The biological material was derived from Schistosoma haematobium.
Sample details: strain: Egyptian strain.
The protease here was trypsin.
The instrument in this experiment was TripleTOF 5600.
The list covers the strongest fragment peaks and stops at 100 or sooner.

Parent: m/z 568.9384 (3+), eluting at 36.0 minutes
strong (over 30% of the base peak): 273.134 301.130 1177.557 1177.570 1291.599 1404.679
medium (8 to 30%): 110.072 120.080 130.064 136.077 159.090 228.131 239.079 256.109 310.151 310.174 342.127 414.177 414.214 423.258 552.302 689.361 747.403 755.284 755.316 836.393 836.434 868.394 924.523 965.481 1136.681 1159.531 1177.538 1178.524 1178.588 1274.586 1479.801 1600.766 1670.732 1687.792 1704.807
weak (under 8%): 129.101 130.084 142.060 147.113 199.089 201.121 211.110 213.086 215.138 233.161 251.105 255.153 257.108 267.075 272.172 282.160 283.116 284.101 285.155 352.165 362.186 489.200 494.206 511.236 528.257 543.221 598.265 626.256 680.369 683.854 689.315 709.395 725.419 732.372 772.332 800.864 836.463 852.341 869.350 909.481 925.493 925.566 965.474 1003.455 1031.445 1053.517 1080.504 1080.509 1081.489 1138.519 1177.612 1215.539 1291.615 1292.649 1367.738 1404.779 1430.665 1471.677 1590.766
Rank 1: NWLNPDEFHELYK 99%
Modified residues: none; Formula: C80H109N19O23; Calculated monoisotopic mass: 1703.7944 Da; From protein: Phospholipid scramblase 1, variant 2 (PLS1_2, A0A094ZXH7); Location: 57-69; Observed mass: 1703.793 Da; Residues the ladder does not order: none
Fragment matches:
* 110.072 = immonium H
* 120.080 = immonium F
* 129.101 = y1-H2O
* 130.084 = y1-NH3
* 136.077 = immonium Y
* 147.113 = y1
* 159.090 = immonium W
* 213.086 = internal PD
* 273.134 = a2
* 283.116 = b2-H2O
* 284.101 = b2-NH3
* 301.130 = b2
* 310.174 = y2
* 414.177 = internal EFH
* 414.214 = b3
* 423.258 = y3
* 489.200 = internal PDEF
* 511.236 = b4-NH3
* 528.257 = b4
* 543.221 = internal EFHE
* 552.302 = y4
* 626.256 = internal PDEFH
* 689.315 = b11-H2O++
* 689.361 = y5
* 836.434 = y6
* 965.474 = y7
* 1080.504 = y8
* 1159.531 = y9-H2O
* 1177.557 = y9
* 1291.599 = y10
* 1404.679 = y11
* 1590.766 = y12
* 1704.807 = precursor